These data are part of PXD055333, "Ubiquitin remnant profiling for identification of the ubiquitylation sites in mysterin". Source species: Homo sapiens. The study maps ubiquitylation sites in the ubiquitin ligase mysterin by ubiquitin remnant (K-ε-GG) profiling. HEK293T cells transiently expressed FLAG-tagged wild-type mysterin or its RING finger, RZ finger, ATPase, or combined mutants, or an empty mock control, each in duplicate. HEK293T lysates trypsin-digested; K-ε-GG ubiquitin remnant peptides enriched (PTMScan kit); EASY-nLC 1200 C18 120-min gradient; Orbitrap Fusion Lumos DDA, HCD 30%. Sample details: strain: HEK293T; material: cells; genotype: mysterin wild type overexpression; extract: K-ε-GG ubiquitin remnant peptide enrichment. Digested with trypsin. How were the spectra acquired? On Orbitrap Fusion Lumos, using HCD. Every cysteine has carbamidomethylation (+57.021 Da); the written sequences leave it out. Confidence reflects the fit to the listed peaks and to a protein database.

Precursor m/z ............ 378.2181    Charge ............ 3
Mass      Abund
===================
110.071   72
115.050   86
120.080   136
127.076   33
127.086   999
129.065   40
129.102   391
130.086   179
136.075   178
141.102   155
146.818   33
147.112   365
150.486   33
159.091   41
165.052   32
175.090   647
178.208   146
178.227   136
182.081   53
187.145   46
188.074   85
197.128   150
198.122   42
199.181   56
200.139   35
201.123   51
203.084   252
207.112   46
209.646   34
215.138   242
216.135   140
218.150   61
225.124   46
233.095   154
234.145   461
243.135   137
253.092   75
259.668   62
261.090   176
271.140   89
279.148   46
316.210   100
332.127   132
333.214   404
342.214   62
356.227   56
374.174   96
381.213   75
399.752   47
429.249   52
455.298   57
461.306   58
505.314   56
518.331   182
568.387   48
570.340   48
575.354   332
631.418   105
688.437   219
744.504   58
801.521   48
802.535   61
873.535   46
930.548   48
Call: AMELLK[GG]VSK (prob. 0.99)
Modifications: a diglycine remnant of ubiquitin on K6 | Intensity explained: 44% | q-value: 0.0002 | Taxon: Homo sapiens | Neutral mass: 1131.632 Da | Order taken from the database: A1-M2
Fragment assignments: 129.102 = y1-H2O | 130.086 = y1-NH3 | 147.112 = y1 | 175.090 = a2 | 203.084 = b2 | 216.135 = y2-H2O | 234.145 = y2 | 332.127 = b3 | 333.214 = y3 | 374.174 = int MEL | 429.249 = int K[GG]VS | 455.298 = int LK[GG]V | 575.354 = y4 | 688.437 = y5 | 801.521 = y6 | 930.548 = y7